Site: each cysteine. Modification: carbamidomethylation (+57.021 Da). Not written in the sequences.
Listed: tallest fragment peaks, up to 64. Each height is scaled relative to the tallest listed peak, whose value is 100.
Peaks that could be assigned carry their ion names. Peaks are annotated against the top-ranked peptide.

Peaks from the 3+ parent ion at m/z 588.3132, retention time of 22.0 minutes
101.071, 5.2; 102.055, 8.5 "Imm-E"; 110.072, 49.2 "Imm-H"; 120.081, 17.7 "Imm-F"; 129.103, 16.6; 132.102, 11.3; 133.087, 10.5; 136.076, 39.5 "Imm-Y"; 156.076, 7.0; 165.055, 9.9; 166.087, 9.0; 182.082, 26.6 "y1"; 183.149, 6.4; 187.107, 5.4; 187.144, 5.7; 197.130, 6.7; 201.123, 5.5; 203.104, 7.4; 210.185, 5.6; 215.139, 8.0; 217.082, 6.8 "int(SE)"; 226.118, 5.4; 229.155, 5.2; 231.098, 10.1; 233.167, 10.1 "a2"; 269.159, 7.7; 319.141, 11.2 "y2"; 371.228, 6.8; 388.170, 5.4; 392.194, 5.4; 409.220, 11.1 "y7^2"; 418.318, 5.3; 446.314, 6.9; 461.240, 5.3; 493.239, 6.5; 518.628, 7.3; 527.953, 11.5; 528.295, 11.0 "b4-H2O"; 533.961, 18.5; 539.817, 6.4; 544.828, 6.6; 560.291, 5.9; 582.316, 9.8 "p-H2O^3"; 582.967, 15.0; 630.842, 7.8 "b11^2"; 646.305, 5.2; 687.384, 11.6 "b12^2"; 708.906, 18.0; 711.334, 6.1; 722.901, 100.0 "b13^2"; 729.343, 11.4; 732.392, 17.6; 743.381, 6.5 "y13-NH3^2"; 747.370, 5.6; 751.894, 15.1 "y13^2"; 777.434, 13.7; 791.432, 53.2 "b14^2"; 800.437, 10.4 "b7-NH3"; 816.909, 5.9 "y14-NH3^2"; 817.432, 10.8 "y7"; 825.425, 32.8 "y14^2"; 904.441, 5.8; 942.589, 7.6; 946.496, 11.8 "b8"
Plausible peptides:
1. IFERIASEASRLAHY, confident, 99%
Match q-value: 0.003; Precursor neutral mass: 1761.918 Da; Termini: one end was not made by the enzyme; Order taken from the database: E3-E8, A9-R11

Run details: Sample origin: Homo sapiens. Sample conditions: material: sperm; extract: acid-extracted protamines, gel bands of protamine 1 and 2. The digestion used chymotrypsin. Data were collected on Orbitrap Fusion Lumos.